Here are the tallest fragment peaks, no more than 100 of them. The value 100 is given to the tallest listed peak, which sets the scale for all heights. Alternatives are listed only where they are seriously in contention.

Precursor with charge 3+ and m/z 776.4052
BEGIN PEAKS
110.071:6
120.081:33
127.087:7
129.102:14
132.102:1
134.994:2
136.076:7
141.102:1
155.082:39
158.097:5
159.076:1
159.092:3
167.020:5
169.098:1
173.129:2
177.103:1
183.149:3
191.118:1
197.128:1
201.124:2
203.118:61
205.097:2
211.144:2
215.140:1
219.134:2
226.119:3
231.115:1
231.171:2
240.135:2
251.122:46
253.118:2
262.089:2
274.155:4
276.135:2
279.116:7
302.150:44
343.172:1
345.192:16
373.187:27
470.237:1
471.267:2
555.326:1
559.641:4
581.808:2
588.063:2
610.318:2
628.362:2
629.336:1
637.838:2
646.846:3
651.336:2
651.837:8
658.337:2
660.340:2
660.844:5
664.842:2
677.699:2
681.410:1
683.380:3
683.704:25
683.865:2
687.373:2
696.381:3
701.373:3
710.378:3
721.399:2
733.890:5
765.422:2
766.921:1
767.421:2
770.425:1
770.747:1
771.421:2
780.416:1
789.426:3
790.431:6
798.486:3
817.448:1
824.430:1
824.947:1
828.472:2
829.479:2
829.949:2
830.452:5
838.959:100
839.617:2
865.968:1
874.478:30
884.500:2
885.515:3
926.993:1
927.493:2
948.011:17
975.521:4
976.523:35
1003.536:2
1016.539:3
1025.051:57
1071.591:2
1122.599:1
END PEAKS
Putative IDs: {"FMPGFAPLTSRGSQQYRALTV": "fairly high, 90%"}
Elemental formula: C105H163N29O29S; Intensity explained: 69%; Cleavages seen: 9 of 20; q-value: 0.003; Observed mass: 2326.194 Da; Stretches of unproven order: F1-M2, T9-R11, G12-L19, T20-V21
Ions assigned:
mz,ion
120.081,imm. F
127.087,internal-PG-CO
136.076,imm. Y
141.102,internal-AP-CO
155.082,internal-PG
169.098,internal-AP
177.103,internal-GF-CO
183.149,internal-PL-CO
197.128,internal-LT-H2O
201.124,y2-H2O
205.097,internal-GF
211.144,internal-PL
215.140,internal-LT
219.134,y2
251.122,a2
276.135,internal-GFA
279.116,b2
302.150,internal-PGF
373.187,internal-PGFA
470.237,internal-PGFAP
555.326,internal-PLTSR
683.704,y19(3+)
733.890,y13(2+)
790.431,y14(2+)
829.949,y15-H2O(2+)
830.452,y15-NH3(2+)
838.959,y15(2+)
865.968,y16-NH3(2+)
874.478,y16(2+)
948.011,y17(2+)
976.523,y18(2+)
1016.539,y19-NH3(2+)
1025.051,y19(2+)
1122.599,y10
Probably mixed in: DARKPLFFGEGTVL, 2+, precursor 775.42. Ions: y1 132.102, y2 231.171, b3 343.172, b4 471.267, b6 681.410, b7 828.472

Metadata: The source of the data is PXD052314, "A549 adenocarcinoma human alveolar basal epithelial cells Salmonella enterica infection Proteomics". The study covers Escherichia coli and Homo sapiens. Sample conditions: strain: A549; material: cells. The peptides went into the measurement without being digested by a protease. Measured on Orbitrap Exploris 480 (HCD).